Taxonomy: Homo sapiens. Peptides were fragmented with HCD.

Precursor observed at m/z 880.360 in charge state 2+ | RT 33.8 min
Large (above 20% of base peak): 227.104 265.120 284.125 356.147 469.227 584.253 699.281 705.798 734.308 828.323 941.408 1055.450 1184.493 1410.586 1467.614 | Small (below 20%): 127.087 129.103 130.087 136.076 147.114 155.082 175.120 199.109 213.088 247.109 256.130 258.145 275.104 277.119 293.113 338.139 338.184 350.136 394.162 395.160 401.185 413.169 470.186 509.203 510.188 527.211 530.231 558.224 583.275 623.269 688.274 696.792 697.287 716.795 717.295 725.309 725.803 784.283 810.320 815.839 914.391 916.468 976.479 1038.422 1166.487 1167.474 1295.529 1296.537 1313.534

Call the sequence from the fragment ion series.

Given a precursor m/z of 880.360 and a charge of 2+, the neutral mass equals 1758.705 Da.

Start at 19.018 (water plus a proton) and follow the y series from the C-terminus:
y1 175.120: +156.102 = R
y2 338.184: +163.064 = Y
y3 469.227: +131.043 = M
y4 584.253: +115.026 = D
y5 699.281: +115.028 = D
y6 828.323: +129.042 = E
y7 941.408: +113.085 = L/I
y8 1055.450: +114.042 = N
y9 1184.493: +129.043 = E
y10 1313.534: +129.041 = E
y11 1410.586: +97.052 = P
y12 1467.614: +57.028 = G
Remainder from the last y ion to MH+: 292.10 = maybe E + Y; order not shown

For the b series, read from the N-terminus and start from a proton (1.007):
b2 293.113: +292.106 = maybe E + Y; order not shown
b3 350.136: +57.023 = G

Sequence with mass gaps: (292.106 Da)GPEENLEDDMYR. L is written for L/I.

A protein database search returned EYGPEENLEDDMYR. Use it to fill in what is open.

The gap of 292.106 is EY, calculated 292.106.
The peptide's calculated mass is 1758.704 Da.

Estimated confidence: 99%
Fragment assignments: 828.323 y6; 1055.450 y8; 941.408 y7; 1184.493 y9; 699.281 y5; 705.798 y11++; 734.308 y12++; 265.120 a2; 227.104 int. PE; 284.125 int. GPE; 584.253 y4; 469.227 y3; 1467.614 y12; 356.147 int. PEE; 1410.586 y11; 275.104 b2-H2O; 1313.534 y10; 697.287 y11-NH3++; 155.082 int. GP; 136.076 Y immonium; 175.120 y1; 558.224 b5-H2O; 413.169 int. GPEE; 338.184 y2; 914.391 b8-H2O; 127.087 int. GP-CO; 1038.422 y8-NH3; 696.792 y11-H2O++; 199.109 int. PE-CO; 1167.474 y9-NH3; 725.803 y12-NH3++; 1166.487 y9-H2O; 293.113 b2; 725.309 y12-H2O++; 583.275 int. PEENL; 338.139 int. PEE-H2O; 815.839 y13++; 350.136 b3; 1295.529 y10-H2O